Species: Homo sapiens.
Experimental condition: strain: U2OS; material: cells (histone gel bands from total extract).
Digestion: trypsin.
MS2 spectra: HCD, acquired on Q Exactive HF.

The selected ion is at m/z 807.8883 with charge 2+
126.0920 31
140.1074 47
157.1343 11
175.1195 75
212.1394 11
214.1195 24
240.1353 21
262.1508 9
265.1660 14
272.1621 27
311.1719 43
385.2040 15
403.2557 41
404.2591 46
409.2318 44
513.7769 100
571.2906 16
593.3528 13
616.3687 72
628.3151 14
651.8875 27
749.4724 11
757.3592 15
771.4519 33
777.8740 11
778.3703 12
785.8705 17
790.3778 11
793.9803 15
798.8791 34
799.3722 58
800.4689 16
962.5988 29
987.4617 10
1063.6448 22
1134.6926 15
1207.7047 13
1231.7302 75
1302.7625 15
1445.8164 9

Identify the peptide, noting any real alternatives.
VNMEDLREQTHSR
ID confidence: high

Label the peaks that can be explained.
175.1195 → y1
262.1508 → y2
628.3151 → y5
757.3592 → y6
513.7769 → y8 2+
571.2906 → y9 2+
214.1195 → b2
987.4617 → b8
798.8791 → prec-H2O 2+
799.3722 → prec-NH3 2+